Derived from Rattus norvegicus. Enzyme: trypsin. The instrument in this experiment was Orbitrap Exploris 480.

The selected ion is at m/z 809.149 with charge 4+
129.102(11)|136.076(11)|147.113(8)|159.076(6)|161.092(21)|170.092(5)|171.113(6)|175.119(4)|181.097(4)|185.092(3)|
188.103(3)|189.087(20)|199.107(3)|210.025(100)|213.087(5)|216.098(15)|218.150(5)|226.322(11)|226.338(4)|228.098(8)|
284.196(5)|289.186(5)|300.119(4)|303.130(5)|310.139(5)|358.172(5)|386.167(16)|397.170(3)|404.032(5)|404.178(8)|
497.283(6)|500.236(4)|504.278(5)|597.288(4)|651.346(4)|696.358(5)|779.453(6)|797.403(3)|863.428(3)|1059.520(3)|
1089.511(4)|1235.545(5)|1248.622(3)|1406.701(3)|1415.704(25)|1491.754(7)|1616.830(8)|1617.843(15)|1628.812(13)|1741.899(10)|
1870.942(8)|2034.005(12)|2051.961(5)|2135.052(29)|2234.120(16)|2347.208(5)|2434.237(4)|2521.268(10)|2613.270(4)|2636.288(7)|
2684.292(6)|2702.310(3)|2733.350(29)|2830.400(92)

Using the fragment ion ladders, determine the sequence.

Taking the precursor at m/z 809.149 with its charge of 4+, we get a neutral mass of 3232.567 Da.

The y ladder begins at 19.018 (water plus a proton) and is read from the C-terminus:
y1 147.113: +128.095 = K
y2 218.150: +71.037 = A
y3 289.186: +71.036 = A
y5 504.278: +215.092 = a gap, perhaps N + T, or Q + S
y6 651.346: +147.068 = F
y? 1248.622: +597.276 = a gap that this step does not resolve
y? 1491.754: +243.132 = a gap, perhaps D + K, or R + S
y? 1628.812: +137.058 = H
y? 1741.899: +113.087 = L/I
y? 1870.942: +129.043 = E
y? 2034.005: +163.063 = Y
y? 2135.052: +101.047 = T
y? 2234.120: +99.068 = V
y? 2347.208: +113.088 = L/I
y? 2434.237: +87.029 = S
y? 2521.268: +87.031 = S
y? 2636.288: +115.020 = D
y? 2733.350: +97.062 = P
y? 2830.400: +97.050 = P
Final y -> MH+: 403.17 = a gap that this step does not resolve

b series, N-terminal end first, starting from the mass of a proton (1.007):
b2 189.087: +188.080 = a gap, perhaps G + M, or S + T
b? 303.130: +114.043 = a gap consistent with N, or G + G
b? 404.178: +101.048 = T

The steps fix (188.080 Da)(114.043 Da)TPPDSSLVTYELH(243.132 Da)(597.276 Da)F(215.092 Da)AAK, where a mass stands for residues that they leave open. Any L could be I.

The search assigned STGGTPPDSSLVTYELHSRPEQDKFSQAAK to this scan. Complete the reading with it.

188.080 = ST (calculated 188.080)
114.043 = GG (calculated 114.043)
243.132 = SR (calculated 243.133)
597.276 = PEQDK (calculated 597.276)
215.092 = SQ (calculated 215.091)
The whole peptide comes to 3232.564 Da, against 3232.567 measured.

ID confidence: secure, 99%
Identified fragments:
129.10,y1-H2O
136.08,immonium Y
147.11,y1
159.08,int(TG)
161.09,a2
171.11,int(TP-CO)
181.10,int(TP-H2O)
185.09,int(PD-CO)
188.10,int(SQ-CO)
189.09,b2
199.11,int(TP)
213.09,int(PD)
216.10,int(SQ)
218.15,y2
228.10,b3-H2O
289.19,y3
300.12,int(PDS)
303.13,b4
310.14,int(PPD)
358.17,int(SQAA)
386.17,b5-H2O
397.17,int(PPDS)
404.18,b5
500.24,int(PDSSL)
504.28,y5
597.29,int(PPDSSL)
651.35,y6
1059.52,y18-NH3++
1248.62,y11
1406.70,y25-H2O++
1415.70,y25++
1491.75,y13
1628.81,y14
1741.90,y15
1870.94,y16
2034.01,y17
2135.05,y18
2234.12,y19
2347.21,y20
2434.24,y21
2521.27,y22
2636.29,y23
2733.35,y24
2830.40,y25